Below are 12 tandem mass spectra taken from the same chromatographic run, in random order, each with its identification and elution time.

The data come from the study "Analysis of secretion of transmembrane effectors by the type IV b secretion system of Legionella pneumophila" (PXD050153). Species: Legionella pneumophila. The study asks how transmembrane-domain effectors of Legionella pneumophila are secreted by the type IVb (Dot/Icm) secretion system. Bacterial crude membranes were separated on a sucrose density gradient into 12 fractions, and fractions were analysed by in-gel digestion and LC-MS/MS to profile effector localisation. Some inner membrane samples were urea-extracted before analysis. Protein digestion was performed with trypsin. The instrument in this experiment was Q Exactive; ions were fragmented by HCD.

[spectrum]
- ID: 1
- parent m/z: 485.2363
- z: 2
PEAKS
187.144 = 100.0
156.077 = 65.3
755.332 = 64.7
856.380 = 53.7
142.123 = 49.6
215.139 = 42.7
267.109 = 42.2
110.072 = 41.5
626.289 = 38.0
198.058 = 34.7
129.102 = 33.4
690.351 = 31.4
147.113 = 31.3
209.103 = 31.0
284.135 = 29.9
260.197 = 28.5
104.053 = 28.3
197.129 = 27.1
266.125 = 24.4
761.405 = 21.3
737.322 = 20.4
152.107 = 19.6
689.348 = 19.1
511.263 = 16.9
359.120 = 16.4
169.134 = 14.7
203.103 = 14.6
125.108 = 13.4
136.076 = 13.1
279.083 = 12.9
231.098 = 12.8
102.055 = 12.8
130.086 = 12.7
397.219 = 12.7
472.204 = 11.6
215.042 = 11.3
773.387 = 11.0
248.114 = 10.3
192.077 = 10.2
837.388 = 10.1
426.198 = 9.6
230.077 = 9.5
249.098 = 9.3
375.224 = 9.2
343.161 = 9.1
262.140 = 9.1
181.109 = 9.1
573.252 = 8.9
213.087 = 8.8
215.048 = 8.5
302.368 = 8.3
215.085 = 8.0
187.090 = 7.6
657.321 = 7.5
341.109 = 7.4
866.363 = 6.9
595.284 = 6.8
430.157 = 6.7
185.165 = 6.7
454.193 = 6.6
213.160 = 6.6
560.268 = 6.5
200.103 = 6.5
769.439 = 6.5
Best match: LTEDNIQH, probability 99%
Annotation: y1 = 156.077 | y2 = 284.135 | y3 = 397.219 | y4 = 511.263 | y5 = 626.289 | y6 = 755.332 | y7 = 856.380 | b2 = 215.139 | b5 = 573.252 | y2-18 = 266.125 | y2-17 = 267.109 | y6-18 = 737.322 | b2-18 = 197.129 | a2 = 187.144 | internal TE-28 = 203.103 | internal TE-18 = 213.087 | internal DN = 230.077 | internal TE = 231.098 | internal EDN-18 = 341.109 | internal DNI = 343.161 | internal EDN = 359.120 | internal EDNI = 472.204 | imm E = 102.055 | imm H = 110.072
Eluted at 11.2 min

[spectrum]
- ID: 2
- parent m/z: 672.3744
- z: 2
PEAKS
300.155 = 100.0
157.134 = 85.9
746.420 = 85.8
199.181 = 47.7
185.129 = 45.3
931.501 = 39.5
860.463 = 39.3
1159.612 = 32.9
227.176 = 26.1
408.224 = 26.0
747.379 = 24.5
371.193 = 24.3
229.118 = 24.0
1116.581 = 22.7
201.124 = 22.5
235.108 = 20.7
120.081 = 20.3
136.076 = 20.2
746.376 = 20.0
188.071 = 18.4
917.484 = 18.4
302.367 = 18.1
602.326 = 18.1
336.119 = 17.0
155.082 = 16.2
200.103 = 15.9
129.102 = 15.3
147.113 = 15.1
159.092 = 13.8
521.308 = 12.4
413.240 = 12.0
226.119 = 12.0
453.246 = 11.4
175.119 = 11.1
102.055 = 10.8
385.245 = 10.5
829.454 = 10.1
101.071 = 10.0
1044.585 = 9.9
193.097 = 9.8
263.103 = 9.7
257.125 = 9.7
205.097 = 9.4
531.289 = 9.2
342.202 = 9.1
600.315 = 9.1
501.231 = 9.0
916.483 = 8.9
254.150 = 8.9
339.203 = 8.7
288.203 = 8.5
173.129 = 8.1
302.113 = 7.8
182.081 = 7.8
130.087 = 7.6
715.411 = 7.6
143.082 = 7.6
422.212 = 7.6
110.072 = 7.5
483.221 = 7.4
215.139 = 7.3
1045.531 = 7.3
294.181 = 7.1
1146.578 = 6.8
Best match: AIDLANPQINFK, probability 90%
Annotation: y1 = 147.113 | y2 = 294.181 | y3 = 408.224 | y4 = 521.308 | y6 = 746.420 | y7 = 860.463 | y8 = 931.501 | y9 = 1044.585 | y10 = 1159.612 | b2 = 185.129 | b3 = 300.155 | b4 = 413.240 | y1-18 = 129.102 | y1-17 = 130.087 | a2 = 157.134 | a4 = 385.245 | internal ID-28 = 201.124 | internal PQ = 226.119 | internal ID = 229.118 | internal PQI = 339.203 | internal IDL = 342.202 | internal NPQI = 453.246 | internal PQINF = 600.315 | imm Q = 101.071 | imm F = 120.081
Eluted at 35.0 min

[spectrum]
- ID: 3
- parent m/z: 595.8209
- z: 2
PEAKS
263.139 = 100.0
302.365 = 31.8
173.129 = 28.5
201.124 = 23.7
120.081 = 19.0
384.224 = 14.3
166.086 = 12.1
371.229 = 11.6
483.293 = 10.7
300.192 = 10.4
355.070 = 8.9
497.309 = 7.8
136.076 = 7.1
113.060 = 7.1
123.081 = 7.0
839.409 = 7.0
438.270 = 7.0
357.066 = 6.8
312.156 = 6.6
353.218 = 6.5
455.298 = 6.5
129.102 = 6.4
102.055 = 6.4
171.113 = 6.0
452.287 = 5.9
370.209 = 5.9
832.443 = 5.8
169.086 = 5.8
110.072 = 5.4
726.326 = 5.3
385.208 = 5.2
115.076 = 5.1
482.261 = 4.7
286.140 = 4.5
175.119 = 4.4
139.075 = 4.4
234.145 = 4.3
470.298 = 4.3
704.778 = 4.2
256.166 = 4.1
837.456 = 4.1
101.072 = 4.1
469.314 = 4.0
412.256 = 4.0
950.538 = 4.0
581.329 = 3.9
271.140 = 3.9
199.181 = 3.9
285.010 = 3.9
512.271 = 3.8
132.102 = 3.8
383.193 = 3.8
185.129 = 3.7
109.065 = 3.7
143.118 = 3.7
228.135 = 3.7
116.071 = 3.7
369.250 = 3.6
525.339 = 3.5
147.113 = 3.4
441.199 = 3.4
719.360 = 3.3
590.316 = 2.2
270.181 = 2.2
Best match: TVVAVDLTEPF, probability 99%
Annotation: y1 = 166.086 | y2 = 263.139 | b2 = 201.124 | b3 = 300.192 | b4 = 371.229 | b5 = 470.298 | b4-18 = 353.218 | b5-18 = 452.287 | a2 = 173.129 | internal VA-28 = 143.118 | internal VA = 171.113 | internal VVA = 270.181 | internal AVD = 286.140 | internal VVAV = 369.250 | internal VAVD = 385.208 | imm E = 102.055 | imm F = 120.081
Eluted at 46.8 min

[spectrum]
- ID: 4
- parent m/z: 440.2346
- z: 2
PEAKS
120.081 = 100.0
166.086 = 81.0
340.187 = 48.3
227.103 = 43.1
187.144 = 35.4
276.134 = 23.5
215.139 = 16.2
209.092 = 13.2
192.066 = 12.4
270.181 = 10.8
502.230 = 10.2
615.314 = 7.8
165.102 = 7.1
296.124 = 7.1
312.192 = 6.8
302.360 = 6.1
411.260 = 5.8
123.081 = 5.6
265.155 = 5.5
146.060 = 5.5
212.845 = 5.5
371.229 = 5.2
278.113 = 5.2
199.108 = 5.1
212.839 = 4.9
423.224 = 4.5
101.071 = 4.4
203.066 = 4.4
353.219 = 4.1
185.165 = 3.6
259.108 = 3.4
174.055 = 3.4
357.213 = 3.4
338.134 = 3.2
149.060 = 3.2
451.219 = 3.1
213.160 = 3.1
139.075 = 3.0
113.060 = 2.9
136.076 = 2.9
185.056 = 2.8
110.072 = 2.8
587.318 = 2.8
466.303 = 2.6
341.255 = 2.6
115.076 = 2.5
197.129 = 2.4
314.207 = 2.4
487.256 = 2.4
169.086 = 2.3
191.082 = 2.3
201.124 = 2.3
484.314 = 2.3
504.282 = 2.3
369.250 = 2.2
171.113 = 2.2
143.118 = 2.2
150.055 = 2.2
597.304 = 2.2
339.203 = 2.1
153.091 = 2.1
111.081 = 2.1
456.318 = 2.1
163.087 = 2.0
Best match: FQPEIVF, probability 90%
Annotation: y1 = 166.086 | y2 = 265.155 | b2 = 276.134 | b4 = 502.230 | b5 = 615.314 | b2-17 = 259.108 | b5-18 = 597.304 | a5 = 587.318 | internal PEI = 340.187 | imm Q = 101.071 | imm F = 120.081
Eluted at 46.6 min

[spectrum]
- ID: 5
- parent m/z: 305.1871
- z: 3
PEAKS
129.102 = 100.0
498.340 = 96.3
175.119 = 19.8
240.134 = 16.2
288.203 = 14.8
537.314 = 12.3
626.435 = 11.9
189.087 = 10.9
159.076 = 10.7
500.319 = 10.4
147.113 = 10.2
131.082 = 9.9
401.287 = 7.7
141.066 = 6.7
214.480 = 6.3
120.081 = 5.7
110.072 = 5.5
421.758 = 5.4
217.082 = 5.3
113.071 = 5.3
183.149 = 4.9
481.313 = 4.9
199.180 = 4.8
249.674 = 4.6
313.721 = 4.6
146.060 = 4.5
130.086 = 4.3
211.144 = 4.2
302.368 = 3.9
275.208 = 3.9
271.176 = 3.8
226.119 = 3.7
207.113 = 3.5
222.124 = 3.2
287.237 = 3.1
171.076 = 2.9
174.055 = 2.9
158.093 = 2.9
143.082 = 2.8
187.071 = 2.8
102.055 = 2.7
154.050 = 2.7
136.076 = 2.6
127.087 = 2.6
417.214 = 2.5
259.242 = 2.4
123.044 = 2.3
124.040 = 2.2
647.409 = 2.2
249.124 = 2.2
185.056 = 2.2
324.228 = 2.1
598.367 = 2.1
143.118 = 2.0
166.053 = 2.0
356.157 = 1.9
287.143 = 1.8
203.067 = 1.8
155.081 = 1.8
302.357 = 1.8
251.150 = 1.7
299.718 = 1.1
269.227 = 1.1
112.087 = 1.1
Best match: ASEKPILR, probability 99%
Annotation: y1 = 175.119 | y2 = 288.203 | y3 = 401.287 | y4 = 498.340 | y4^2+ = 249.674 | y5 = 626.435 | y5^2+ = 313.721 | y7^2+ = 421.758 | b2 = 159.076 | y1-17 = 158.093 | y2-17 = 271.176 | y4-17 = 481.313 | b2-18 = 141.066 | a2 = 131.082 | internal PI-28 = 183.149 | internal SE-28 = 189.087 | internal PI = 211.144 | internal SE = 217.082 | internal PIL = 324.228 | imm E = 102.055 | imm R-17 = 112.087
Eluted at 10.5 min

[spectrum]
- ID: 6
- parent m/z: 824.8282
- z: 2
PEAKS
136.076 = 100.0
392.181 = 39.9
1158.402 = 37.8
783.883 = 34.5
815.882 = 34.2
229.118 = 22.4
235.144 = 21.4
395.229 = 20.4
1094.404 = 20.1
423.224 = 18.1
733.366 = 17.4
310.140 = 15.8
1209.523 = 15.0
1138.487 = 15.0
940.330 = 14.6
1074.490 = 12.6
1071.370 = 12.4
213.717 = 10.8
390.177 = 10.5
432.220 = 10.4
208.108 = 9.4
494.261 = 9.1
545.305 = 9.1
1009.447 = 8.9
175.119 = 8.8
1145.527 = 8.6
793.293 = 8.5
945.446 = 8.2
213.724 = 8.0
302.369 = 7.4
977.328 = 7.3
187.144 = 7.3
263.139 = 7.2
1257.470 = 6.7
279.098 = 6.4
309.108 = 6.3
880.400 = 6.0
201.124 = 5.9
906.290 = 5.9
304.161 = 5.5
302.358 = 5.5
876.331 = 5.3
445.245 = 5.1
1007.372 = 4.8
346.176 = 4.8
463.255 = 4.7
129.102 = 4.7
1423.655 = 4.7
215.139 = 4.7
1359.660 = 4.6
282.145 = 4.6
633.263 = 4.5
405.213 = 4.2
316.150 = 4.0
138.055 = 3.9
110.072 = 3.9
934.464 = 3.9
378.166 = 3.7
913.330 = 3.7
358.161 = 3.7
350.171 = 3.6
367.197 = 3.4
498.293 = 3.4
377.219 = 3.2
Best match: LDYVSMM[Oxidation]C[Carbamidomethyl]NEHAY, probability 98%
Annotation: y3 = 390.177 | y5 = 633.263 | y6 = 793.293 | y7 = 940.330 | y8 = 1071.370 | y9 = 1158.402 | y10 = 1257.470 | b2 = 229.118 | b3 = 392.181 | y7-64 = 876.331 | y8-64 = 1007.372 | y9-64 = 1094.404 | a2 = 201.124 | internal YVS = 350.171 | internal DYV = 378.166 | imm H = 110.072 | imm Y = 136.076
Eluted at 28.0 min

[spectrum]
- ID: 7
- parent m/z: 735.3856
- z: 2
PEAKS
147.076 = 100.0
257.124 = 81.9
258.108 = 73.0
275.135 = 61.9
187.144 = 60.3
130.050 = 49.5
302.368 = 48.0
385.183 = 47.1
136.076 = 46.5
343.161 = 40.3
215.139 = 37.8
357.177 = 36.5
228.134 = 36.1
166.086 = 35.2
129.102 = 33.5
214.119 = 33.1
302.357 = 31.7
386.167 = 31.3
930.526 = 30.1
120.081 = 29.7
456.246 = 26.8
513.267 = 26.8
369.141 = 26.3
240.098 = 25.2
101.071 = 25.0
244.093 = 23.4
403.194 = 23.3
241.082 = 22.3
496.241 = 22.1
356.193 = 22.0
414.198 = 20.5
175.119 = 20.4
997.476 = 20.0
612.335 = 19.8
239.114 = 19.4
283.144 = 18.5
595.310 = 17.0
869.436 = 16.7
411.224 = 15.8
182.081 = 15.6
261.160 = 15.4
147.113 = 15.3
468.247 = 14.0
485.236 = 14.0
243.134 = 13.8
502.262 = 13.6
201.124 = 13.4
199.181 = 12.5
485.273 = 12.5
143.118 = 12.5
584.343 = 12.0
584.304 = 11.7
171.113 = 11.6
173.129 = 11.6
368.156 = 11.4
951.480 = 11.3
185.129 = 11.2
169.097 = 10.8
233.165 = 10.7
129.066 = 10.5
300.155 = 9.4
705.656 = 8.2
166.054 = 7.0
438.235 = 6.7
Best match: VNELGVGEAVVQQQ, probability 99%
Annotation: y1 = 147.076 | y2 = 275.135 | y3 = 403.194 | y4 = 502.262 | b2 = 214.119 | b3 = 343.161 | b4 = 456.246 | b5 = 513.267 | b6 = 612.335 | b9 = 869.436 | y1-18 = 129.066 | y1-17 = 130.050 | y2-18 = 257.124 | y2-17 = 258.108 | y3-18 = 385.183 | y3-17 = 386.167 | y4-17 = 485.236 | y5-17 = 584.304 | b4-18 = 438.235 | b5-17 = 496.241 | b6-17 = 595.310 | b10-17 = 951.480 | a5 = 485.273 | a6 = 584.343 | internal ELG = 300.155 | internal VQQ = 356.193 | internal NEL = 357.177 | internal NELG = 414.198 | imm Q = 101.071
Eluted at 30.6 min

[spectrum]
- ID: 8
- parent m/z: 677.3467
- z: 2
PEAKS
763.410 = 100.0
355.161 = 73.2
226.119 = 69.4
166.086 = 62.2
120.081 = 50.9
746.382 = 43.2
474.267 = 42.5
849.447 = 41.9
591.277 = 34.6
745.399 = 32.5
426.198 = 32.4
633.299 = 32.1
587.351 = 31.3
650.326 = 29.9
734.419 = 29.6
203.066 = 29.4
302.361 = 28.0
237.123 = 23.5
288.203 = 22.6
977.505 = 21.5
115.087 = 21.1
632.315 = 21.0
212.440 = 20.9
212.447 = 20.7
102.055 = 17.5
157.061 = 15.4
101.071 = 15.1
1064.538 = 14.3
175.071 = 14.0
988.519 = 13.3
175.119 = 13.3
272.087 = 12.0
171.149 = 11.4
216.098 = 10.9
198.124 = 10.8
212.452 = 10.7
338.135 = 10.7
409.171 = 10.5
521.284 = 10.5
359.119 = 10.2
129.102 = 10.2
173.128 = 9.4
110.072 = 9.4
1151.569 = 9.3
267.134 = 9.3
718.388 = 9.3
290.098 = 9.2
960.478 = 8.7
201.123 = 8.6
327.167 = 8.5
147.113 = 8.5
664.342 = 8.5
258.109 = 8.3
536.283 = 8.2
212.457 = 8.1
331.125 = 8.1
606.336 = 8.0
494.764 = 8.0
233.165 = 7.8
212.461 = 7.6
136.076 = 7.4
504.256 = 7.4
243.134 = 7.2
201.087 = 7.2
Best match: QVGHVEIPQEAF, probability 99%
Annotation: y1 = 166.086 | y2 = 237.123 | y5 = 591.277 | b5 = 521.284 | b6 = 650.326 | b7 = 763.410 | b9 = 988.519 | b9^2+ = 494.764 | b5-17 = 504.256 | b6-18 = 632.315 | b6-17 = 633.299 | b7-18 = 745.399 | b7-17 = 746.382 | a1 = 101.071 | internal PQE = 355.161 | internal PQEA = 426.198 | imm E = 102.055 | imm H = 110.072 | imm F = 120.081
Eluted at 32.2 min

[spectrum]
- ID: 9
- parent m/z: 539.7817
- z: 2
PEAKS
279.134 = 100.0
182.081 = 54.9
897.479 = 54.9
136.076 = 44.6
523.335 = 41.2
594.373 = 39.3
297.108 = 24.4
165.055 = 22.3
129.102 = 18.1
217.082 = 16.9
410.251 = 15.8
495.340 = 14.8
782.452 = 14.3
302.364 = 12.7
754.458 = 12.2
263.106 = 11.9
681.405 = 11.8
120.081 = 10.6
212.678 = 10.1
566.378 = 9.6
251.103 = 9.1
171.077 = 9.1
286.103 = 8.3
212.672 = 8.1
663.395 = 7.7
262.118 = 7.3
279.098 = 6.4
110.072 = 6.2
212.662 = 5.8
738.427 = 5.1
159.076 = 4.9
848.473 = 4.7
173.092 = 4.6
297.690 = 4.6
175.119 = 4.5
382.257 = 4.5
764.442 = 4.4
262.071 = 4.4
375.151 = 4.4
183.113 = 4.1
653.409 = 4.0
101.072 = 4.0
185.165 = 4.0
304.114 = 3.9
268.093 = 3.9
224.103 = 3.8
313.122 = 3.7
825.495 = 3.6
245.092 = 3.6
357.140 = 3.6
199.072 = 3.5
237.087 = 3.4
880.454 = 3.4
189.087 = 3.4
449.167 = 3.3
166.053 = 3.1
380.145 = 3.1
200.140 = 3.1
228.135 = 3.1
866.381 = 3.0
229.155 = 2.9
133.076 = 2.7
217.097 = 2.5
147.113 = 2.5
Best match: RGPVIASTDY, probability 99%
Annotation: y1 = 182.081 | y2 = 297.108 | b4 = 410.251 | b5 = 523.335 | b6 = 594.373 | b6^2+ = 297.690 | b7 = 681.405 | b8 = 782.452 | b9 = 897.479 | y2-18 = 279.098 | y3-18 = 380.145 | b7-18 = 663.395 | b8-18 = 764.442 | b9-17 = 880.454 | a4 = 382.257 | a5 = 495.340 | a6 = 566.378 | a7 = 653.409 | a8 = 754.458 | internal AS = 159.076 | internal ST-18 = 171.077 | internal ST = 189.087 | internal TD-18 = 199.072 | internal TD = 217.082 | internal STD-18 = 286.103 | internal STD = 304.114 | internal ASTD = 375.151 | imm Y = 136.076
Eluted at 20.6 min

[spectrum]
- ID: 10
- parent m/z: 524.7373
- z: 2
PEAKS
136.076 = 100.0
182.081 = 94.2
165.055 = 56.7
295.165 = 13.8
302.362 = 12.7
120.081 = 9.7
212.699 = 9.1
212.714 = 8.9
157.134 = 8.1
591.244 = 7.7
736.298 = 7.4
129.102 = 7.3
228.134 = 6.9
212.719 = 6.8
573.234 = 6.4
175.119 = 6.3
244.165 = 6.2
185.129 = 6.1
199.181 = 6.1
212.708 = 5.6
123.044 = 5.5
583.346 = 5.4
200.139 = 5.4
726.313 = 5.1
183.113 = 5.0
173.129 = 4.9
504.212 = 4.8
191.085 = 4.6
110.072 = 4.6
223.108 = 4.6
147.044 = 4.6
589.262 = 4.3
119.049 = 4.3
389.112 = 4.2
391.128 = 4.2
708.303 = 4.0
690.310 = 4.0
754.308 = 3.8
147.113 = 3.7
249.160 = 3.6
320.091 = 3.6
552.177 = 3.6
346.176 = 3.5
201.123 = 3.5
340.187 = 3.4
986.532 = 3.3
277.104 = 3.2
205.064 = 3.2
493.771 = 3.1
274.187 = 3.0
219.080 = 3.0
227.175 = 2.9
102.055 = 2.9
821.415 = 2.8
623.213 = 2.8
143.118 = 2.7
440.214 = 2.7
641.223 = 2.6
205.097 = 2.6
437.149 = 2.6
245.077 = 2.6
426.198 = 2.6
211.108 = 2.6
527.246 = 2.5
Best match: LADGM[Oxidation]SYLY, probability 99%
Annotation: y1 = 182.081 | y2 = 295.165 | b2 = 185.129 | b5 = 504.212 | b6 = 591.244 | b7 = 754.308 | y4-18 = 527.246 | b5-64 = 440.214 | b6-18 = 573.234 | b7-64 = 690.310 | b7-18 = 736.298 | a2 = 157.134 | a7 = 726.313 | internal GM[Oxidation] = 205.064 | internal DGM[Oxidation] = 320.091 | internal ADGM[Oxidation] = 391.128 | imm Y = 136.076
Eluted at 31.2 min

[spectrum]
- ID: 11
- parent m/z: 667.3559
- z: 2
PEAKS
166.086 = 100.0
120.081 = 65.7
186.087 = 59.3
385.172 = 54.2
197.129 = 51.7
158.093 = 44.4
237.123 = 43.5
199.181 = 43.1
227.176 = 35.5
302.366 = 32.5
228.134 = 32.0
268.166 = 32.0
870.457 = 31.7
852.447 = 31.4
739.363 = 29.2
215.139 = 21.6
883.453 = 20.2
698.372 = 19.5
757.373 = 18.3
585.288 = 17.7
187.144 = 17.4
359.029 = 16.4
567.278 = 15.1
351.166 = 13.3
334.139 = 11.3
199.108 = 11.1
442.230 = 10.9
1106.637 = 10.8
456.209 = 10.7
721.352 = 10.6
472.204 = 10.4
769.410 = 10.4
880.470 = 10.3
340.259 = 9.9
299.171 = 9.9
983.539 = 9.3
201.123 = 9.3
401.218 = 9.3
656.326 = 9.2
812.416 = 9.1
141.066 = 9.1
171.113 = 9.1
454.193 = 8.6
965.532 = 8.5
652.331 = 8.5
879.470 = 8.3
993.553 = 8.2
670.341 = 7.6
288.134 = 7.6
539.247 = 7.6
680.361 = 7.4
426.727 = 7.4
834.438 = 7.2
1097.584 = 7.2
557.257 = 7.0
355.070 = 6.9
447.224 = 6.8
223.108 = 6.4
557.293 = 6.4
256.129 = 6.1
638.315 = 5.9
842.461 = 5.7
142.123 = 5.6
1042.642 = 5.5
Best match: ITAPTGESLINAF, probability 99%
Annotation: y1 = 166.086 | y2 = 237.123 | y3 = 351.166 | b2 = 215.139 | b7 = 670.341 | b8 = 757.373 | b9 = 870.457 | b10 = 983.539 | b11 = 1097.584 | y3-17 = 334.139 | y4-17 = 447.224 | b2-18 = 197.129 | b3-18 = 268.166 | b7-18 = 652.331 | b8-18 = 739.363 | b9-18 = 852.447 | b10-18 = 965.532 | a2 = 187.144 | a9 = 842.461 | internal NA-28 = 158.093 | internal PT-28 = 171.113 | internal NA = 186.087 | internal PT = 199.108 | internal LI-28 = 199.181 | internal SL = 201.123 | internal LI = 227.176 | internal IN = 228.134 | internal PTG = 256.129 | internal INA = 299.171 | internal PTGE = 385.172 | internal PTGES = 472.204 | internal PTGESL = 585.288 | imm F = 120.081
Eluted at 47.2 min

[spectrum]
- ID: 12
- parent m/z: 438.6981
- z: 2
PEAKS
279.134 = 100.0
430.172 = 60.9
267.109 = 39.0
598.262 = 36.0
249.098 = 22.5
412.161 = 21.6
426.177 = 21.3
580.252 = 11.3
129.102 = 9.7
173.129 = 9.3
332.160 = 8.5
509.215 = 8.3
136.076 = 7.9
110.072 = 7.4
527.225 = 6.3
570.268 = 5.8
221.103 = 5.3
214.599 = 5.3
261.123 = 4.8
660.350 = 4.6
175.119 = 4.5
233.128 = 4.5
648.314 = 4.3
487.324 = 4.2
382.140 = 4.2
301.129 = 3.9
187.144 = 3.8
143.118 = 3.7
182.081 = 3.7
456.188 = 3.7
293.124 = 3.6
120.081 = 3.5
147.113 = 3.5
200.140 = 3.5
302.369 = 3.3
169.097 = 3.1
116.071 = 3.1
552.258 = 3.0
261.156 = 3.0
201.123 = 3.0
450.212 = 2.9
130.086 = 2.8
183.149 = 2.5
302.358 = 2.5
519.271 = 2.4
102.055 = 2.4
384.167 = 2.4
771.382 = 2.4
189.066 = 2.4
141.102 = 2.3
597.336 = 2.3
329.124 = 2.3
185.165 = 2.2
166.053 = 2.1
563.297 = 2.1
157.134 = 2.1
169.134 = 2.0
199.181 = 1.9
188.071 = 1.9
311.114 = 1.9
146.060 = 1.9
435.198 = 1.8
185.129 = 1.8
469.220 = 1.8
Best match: EHYPAPY, probability 98%
Annotation: y1 = 182.081 | y2 = 279.134 | b2 = 267.109 | b3 = 430.172 | b4 = 527.225 | b5 = 598.262 | y2-18 = 261.123 | y3-18 = 332.160 | b2-18 = 249.098 | b3-18 = 412.161 | b4-18 = 509.215 | b5-18 = 580.252 | a1 = 102.055 | a5 = 570.268 | internal PA-28 = 141.102 | internal PA = 169.097 | internal HY = 301.129 | internal HYPA = 469.220 | imm H = 110.072 | imm Y = 136.076
Eluted at 18.3 min